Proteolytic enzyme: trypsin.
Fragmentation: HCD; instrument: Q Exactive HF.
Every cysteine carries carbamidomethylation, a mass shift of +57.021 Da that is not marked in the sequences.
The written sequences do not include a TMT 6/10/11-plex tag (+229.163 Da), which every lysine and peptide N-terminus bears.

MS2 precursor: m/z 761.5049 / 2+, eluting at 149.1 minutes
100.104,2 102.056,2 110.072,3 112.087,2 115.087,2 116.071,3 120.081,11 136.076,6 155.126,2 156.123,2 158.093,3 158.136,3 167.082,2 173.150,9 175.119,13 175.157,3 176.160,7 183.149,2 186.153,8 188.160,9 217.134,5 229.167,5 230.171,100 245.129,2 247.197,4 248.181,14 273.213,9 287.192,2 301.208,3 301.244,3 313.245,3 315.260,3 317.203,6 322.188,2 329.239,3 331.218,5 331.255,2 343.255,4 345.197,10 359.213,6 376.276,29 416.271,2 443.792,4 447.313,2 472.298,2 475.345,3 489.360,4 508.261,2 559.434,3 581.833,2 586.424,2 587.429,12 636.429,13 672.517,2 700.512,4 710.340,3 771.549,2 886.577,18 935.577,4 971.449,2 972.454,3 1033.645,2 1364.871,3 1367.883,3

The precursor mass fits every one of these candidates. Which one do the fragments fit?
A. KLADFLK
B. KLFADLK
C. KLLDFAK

A fits best. Compare the matched b and y ions: 10 for A, 6 for B and 5 for C.

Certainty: secure
Peak assignments:
- y1, 376.276
- y2, 489.360
- y3, 636.429
- y6, 935.577
- b1, 587.429
- b2, 700.512
- b3, 771.549
- b4, 886.577
- b4(2+), 443.792
- b5, 1033.645
- a1, 559.434
- a2, 672.517
- immonium F, 120.081
- tag ion, 230.171